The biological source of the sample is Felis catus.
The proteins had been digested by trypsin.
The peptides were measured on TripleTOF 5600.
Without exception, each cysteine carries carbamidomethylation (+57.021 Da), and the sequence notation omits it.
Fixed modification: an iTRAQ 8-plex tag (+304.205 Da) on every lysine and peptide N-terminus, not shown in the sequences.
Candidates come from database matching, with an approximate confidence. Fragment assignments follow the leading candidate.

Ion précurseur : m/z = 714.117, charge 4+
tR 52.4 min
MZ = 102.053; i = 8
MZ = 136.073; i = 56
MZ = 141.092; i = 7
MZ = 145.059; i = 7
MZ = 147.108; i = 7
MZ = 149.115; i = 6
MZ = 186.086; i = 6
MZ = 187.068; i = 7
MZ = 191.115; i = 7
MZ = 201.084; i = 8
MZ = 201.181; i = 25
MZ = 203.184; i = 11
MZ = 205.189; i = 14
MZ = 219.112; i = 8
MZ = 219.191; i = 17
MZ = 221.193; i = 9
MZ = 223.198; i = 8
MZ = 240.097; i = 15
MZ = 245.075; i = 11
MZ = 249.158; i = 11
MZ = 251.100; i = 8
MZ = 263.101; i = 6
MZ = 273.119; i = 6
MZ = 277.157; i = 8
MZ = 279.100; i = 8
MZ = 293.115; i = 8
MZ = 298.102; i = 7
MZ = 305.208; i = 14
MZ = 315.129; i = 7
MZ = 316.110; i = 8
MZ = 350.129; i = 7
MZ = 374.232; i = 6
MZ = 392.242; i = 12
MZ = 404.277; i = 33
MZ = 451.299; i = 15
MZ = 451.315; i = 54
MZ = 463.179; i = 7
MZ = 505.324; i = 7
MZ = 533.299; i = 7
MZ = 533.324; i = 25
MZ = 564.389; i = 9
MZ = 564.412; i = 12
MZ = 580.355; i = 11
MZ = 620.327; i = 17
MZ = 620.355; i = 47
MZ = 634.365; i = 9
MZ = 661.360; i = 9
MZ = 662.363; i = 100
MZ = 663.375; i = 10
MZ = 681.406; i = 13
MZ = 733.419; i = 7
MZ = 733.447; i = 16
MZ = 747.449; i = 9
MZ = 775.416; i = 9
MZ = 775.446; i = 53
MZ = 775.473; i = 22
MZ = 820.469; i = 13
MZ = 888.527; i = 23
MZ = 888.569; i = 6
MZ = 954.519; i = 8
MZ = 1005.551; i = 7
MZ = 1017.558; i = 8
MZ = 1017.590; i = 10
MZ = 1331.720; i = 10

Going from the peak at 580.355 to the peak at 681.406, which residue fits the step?
Peak-to-peak difference 101.051; matches threonine (T), residue mass 101.048.

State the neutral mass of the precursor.
Using (m/z − 1.00728) × 4, the mass is 2852.439 Da.

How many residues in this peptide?
Peptide length = 19 residues.

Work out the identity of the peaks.
- y1, 451.315
- y2, 580.355
- y3, 681.406
- y6, 954.519
- b1, 404.277
- b2, 533.324
- b3, 662.363
- b4, 775.446
- b5, 888.527
- b6, 1017.590
- b9, 1331.720
- a2, 505.324
- a3, 634.365
- a4, 747.449
- internal-SG, 145.059
- internal-AD, 187.068
- internal-QAD, 315.129
- immonium Y, 136.073

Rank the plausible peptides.
VEEILEQADYLYESGETEK
Reliability: 0.99